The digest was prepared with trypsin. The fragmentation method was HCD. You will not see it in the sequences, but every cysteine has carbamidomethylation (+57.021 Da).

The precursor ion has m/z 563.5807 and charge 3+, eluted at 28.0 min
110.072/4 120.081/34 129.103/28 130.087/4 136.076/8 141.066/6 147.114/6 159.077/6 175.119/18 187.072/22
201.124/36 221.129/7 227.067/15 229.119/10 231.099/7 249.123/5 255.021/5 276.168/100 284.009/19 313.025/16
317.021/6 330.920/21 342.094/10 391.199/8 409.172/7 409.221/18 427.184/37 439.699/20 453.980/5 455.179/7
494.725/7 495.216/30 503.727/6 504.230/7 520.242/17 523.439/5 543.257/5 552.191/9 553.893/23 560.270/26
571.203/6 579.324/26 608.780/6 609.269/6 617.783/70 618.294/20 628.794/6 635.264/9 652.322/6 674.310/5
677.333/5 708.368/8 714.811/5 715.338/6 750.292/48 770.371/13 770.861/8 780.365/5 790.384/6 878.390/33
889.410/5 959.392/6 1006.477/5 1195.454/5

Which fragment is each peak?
{"y1 +R": 175.119, "y2 +T": 276.168, "y3 +D": 391.199, "y4 +E": 520.242, "y5 +D": 635.264, "y6 +D": 750.292, "y7 +K": 878.390, "y7++": 439.699, "y8++ +Q": 503.727, "y9++ +L": 560.270, "y10++ +D": 617.783, "b2 +(pyro)-QD": 227.067, "b3 +D": 342.094, "b4 +I": 455.179, "y8-H2O++": 494.725, "y8-NH3++": 495.216, "y10-H2O++": 608.780, "y10-NH3++": 609.269, "b5-H2O": 552.191, "a4": 427.184, "int(DI-CO)": 201.124, "int(DI)": 229.119, "y8++ iso1": 504.230}

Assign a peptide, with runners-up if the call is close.
(pyro)-QDDIDLQKDDEDTR, probability 99%